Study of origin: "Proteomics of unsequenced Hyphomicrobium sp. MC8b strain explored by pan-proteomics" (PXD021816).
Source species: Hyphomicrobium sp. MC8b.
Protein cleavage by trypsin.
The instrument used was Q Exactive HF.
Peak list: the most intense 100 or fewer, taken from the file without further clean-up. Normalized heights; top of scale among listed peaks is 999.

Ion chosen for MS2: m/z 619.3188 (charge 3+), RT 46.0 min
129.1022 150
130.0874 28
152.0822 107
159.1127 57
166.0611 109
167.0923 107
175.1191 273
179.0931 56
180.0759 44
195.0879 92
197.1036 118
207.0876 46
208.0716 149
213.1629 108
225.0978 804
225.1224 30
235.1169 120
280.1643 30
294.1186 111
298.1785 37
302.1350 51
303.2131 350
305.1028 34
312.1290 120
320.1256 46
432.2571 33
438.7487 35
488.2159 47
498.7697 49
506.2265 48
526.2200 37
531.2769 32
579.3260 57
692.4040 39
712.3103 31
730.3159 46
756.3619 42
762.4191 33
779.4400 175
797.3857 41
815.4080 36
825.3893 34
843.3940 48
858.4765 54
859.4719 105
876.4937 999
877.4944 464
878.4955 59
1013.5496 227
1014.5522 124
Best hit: SHSVDFGIHPSLFEKR
Estimated confidence: very high, 99%
Chemical formula: C84H126N24O24
Theoretical neutral mass: 1854.9377 Da
Error: -1.7 ppm
Share of listed intensity explained: 78%
Bonds covered: 12 of 15
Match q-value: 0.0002
Residues the ladder does not order: S1-H2, V4-D5, F6-G7
Peak identities: 175.1191 = y1 | 197.1036 = a2 | 207.0876 = b2-H2O | 225.0978 = b2 | 235.1169 = int(HP) | 294.1186 = b3-H2O | 302.1350 = int(SVD) | 303.2131 = y2 | 312.1290 = b3 | 320.1256 = int(DFG) | 432.2571 = y3 | 438.7487 = y7 2+ | 498.7697 = y8-NH3 2+ | 526.2200 = b5 | 579.3260 = y4 | 692.4040 = y5 | 712.3103 = b7-H2O | 730.3159 = b7 | 762.4191 = y6-NH3 | 779.4400 = y6 | 815.4080 = a8 | 825.3893 = b8-H2O | 843.3940 = b8 | 858.4765 = y7-H2O | 859.4719 = y7-NH3 | 876.4937 = y7 | 877.4944 = y7 isotope | 878.4955 = y7 2nd isotope | 1013.5496 = y8 | 1014.5522 = y8 isotope